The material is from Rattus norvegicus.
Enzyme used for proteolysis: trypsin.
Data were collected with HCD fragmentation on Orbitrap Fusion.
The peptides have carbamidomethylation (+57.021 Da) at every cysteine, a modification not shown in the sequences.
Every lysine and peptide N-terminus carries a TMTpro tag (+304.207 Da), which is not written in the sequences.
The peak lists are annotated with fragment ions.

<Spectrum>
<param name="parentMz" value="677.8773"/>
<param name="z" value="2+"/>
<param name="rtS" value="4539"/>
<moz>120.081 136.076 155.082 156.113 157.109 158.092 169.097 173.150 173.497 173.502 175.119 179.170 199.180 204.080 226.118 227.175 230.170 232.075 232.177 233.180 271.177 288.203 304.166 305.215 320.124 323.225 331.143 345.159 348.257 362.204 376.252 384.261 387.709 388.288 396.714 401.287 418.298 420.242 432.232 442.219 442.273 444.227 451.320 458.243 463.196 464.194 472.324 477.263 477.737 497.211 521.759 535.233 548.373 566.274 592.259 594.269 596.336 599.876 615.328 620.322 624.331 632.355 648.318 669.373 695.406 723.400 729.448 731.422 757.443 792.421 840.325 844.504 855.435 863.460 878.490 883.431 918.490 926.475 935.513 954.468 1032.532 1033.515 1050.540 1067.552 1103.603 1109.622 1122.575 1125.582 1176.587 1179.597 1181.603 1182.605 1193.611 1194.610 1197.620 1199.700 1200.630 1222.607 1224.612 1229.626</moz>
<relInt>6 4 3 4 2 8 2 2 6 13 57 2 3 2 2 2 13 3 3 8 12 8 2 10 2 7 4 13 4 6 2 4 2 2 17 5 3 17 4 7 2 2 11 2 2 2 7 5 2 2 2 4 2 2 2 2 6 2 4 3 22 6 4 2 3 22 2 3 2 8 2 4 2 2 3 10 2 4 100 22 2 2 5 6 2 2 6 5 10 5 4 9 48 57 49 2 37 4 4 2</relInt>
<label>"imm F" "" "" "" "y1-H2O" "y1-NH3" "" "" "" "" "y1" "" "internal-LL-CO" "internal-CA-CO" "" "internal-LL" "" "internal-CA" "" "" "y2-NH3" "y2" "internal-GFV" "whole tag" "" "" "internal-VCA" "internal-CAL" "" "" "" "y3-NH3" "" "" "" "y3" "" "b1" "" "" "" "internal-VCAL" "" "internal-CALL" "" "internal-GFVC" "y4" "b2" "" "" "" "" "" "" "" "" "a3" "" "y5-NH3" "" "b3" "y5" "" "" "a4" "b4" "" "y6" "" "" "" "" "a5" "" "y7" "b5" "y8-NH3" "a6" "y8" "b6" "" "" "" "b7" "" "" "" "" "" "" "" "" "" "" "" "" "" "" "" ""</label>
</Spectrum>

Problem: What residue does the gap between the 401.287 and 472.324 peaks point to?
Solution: The two peaks differ by 71.037; this matches alanine (A), residue mass 71.037.

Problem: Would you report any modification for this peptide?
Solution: No, there is none to report.

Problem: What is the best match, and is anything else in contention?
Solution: {"DGFVCALLR": "99%"}

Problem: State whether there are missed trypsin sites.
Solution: Zero missed sites.

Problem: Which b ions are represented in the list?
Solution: b1, b2, b3, b4, b5, b6 and b7.

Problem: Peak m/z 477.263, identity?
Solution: m/z 477.263, ion b2, the first 2 residues (DG), charge 1+.